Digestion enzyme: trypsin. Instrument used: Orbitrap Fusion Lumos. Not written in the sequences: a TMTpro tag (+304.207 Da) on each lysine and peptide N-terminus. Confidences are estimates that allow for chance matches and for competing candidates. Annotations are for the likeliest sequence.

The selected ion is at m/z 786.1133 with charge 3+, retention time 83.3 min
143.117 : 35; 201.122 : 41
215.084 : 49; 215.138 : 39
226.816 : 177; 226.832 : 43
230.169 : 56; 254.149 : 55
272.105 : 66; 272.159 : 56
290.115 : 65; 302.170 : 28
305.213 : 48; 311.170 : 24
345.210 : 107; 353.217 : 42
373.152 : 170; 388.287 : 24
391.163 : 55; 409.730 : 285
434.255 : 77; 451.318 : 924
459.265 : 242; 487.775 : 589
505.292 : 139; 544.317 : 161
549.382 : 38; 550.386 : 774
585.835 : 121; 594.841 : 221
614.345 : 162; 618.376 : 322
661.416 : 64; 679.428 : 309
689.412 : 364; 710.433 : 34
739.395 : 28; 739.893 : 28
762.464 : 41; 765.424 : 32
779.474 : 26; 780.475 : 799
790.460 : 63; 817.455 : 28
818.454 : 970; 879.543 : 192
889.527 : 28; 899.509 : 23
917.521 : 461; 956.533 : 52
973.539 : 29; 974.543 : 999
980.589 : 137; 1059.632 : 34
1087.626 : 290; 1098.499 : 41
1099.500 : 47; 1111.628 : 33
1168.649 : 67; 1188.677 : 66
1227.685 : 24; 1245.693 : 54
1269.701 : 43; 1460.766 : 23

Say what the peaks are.
451.32,y(1)
550.39,y(2)
679.43,y(3)
780.48,y(4)
879.54,y(5)
980.59,y(6)
1111.63,y(7)
1168.65,y(8)
1269.70,y(9)
434.26,b(1)
505.29,b(2)
618.38,b(3)
689.41,b(4)
818.45,b(5)
917.52,b(6)
974.54,b(7)
1087.63,b(8)
1188.68,b(9)
1245.69,b(10)
661.42,y(3)-H2O
762.46,y(4)-H2O
899.51,b(6)-H2O
956.53,b(7)-H2O
1227.69,b(10)-H2O
790.46,a(5)
889.53,a(6)
1059.63,a(8)
201.12,internal TV
215.14,internal IT
254.15,internal GIT-H2O
272.11,internal TGM-H2O
272.16,internal GIT
290.12,internal TGM
302.17,internal TVT
391.16,internal TGMT
305.21,whole tag

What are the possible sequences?
EALAEVGITGMTVTEVK [0.99]

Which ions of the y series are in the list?
y1, y2, y3, y4, y5, y6, y7, y8 and y9.

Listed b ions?
b1, b2, b3, b4, b5, b6, b7, b8, b9 and b10.

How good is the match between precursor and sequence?
The expected m/z is 786.1145, making the error -1.5 ppm.